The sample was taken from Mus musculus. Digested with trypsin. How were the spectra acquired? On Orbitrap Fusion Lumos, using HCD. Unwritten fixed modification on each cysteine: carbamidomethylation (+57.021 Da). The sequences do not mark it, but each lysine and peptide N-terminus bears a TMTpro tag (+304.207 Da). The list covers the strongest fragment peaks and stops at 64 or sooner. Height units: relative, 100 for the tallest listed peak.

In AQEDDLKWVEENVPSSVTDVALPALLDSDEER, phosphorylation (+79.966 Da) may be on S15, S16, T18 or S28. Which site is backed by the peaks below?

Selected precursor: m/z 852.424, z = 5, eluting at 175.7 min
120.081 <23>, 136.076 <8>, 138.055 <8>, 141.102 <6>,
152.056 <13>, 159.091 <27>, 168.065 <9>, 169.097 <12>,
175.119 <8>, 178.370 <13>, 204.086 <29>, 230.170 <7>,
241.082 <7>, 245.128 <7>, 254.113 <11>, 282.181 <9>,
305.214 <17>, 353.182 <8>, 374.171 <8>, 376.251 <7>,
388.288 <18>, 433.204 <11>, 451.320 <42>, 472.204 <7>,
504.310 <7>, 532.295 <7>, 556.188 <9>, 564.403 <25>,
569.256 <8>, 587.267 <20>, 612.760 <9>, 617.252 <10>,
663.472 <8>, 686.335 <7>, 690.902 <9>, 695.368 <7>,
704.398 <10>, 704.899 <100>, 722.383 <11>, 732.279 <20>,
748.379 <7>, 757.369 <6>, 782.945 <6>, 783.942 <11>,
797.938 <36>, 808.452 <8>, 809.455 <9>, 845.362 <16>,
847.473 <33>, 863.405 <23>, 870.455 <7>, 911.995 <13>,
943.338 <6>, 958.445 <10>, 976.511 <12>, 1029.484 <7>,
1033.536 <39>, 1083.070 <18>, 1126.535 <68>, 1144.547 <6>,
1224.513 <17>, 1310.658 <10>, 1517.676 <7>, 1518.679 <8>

S28 is the site: AQEDDLKWVEENVPSSVTDVALPALLDS(ph)DEER. Modification at S28 explains y10++ at 612.760, y7+ at 943.338 and y10+ at 1224.513; modification at T18 does not. Evidence: y10++ at 612.760, y7+ at 943.338 and y10+ at 1224.513. Fits S28. Does not fit S16. The assignment to S28 agrees with y10++ at 612.760, y7+ at 943.338 and y10+ at 1224.513, while the assignment to S15 does not.

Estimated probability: 0.99
Annotated peaks:
| m/z | ion |
|---|---|
| 175.119 | y1+ |
| 433.204 | y3+ |
| 943.338 | y7+ |
| 1224.513 | y10+ |
| 612.760 | y10++ |
| 376.251 | b1+ |
| 504.310 | b2+ |
| 748.379 | b4+ |
| 863.405 | b5+ |
| 704.899 | b7++ |
| 797.938 | b8++ |
| 847.473 | b9++ |
| 911.995 | b10++ |
| 976.511 | b11++ |
| 1033.536 | b12++ |
| 1083.070 | b13++ |
| 617.252 | y5-H3PO4+ |
| 732.279 | y6-H3PO4+ |
| 845.362 | y7-H3PO4+ |
| 958.445 | y8-H3PO4+ |
| 1029.484 | y9-H3PO4+ |
| 1126.535 | y10-H3PO4+ |
| 1310.658 | y12-H3PO4+ |
| 141.102 | internal PA-CO |
| 169.097 | internal PA |
| 282.181 | internal ALP |
| 472.204 | internal VEEN |
| 587.267 | internal PSSVTD |
| 159.091 | immonium W |
| 305.214 | intact tag |